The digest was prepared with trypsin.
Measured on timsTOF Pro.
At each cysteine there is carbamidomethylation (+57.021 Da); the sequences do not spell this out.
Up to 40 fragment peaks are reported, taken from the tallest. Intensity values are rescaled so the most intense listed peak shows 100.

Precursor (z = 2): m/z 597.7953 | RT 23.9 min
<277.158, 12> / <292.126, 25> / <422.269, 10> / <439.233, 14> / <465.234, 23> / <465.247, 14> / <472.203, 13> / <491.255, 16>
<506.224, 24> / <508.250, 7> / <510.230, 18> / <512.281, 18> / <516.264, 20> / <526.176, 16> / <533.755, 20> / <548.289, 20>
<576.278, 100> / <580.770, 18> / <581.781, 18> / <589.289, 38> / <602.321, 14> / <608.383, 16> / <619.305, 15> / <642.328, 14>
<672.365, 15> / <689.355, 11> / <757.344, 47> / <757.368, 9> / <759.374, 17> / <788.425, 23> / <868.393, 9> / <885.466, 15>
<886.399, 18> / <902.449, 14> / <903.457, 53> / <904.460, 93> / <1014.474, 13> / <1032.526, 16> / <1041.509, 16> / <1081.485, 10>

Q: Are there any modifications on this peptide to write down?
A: No modifications to list.

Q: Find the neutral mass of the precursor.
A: 1193.576 Da, found by subtracting 1.00728 from the m/z and multiplying the difference by 2.

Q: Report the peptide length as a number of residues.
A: A total of 9 residues.

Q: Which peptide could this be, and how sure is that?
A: YQDVIHYEK - confident, 99%

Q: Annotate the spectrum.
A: 576.278 is y4, 689.355 is y5, 788.425 is y6, 903.457 is y7, 516.264 is y8 2+, 292.126 is b2, 506.224 is b4, 619.305 is b5, 1014.474 is y8-NH3, 589.289 is p-NH3 2+, 465.247 is internal DVIH

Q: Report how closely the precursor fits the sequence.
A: That is an error of +3.6 ppm, since the calculated m/z is 597.7931.

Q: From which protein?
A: Acyl-CoA reductase (BKM63_13265, A0A1J7CPA2), residues 247 to 255 (shared; other genes: 1).